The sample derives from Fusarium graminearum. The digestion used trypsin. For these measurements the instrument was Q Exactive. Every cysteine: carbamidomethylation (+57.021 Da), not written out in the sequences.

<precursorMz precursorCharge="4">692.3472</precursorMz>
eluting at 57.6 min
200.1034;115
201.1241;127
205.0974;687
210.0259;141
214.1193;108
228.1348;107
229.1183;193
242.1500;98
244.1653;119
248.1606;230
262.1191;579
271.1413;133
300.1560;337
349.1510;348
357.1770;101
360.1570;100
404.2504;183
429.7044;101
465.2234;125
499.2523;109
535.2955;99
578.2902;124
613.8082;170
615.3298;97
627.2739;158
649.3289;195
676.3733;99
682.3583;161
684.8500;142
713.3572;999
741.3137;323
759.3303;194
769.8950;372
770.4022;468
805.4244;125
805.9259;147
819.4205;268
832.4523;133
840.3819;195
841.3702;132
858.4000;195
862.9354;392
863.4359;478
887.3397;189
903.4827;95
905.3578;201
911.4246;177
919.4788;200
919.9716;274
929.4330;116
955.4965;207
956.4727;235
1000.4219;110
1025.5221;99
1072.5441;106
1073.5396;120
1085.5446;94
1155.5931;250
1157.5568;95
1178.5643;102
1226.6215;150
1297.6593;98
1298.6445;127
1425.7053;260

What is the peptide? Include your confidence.
NGTDGSLNVAIDAIGAAAAQHHFMGVTK - firm, 99%

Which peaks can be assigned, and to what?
{"y14(2+)": 713.3572, "y17(2+) iso1": 863.4359, "y15(2+) iso1": 770.4022, "y17(2+)": 862.9354, "y15(2+)": 769.8950, "internal AID": 300.1560, "b8-18": 741.3137, "y7": 819.4205, "y14": 1425.7053, "y10": 1155.5931, "y8": 956.4727, "y2": 248.1606, "y18(2+)": 919.4788, "b9": 858.4000, "y12(2+)": 649.3289, "b9-18": 840.3819, "b8": 759.3303, "internal ID": 229.1183, "y4": 404.2504, "b10-18": 911.4246, "y11(2+)": 613.8082, "y6": 682.3583, "b7-18": 627.2739, "y11": 1226.6215, "y16(2+) iso1": 805.9259, "y13(2+)": 684.8500, "internal AAQ": 271.1413, "b9-17": 841.3702, "internal SL": 201.1241, "y16(2+)": 805.4244, "y10(2+)": 578.2902, "b10": 929.4330, "internal AQ": 200.1034, "internal NV": 214.1193, "internal LN": 228.1348, "internal DAIG": 357.1770, "y5": 535.2955, "y12": 1297.6593, "internal AIG": 242.1500, "b12": 1157.5568}

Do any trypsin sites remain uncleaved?
Missed cleavages: none.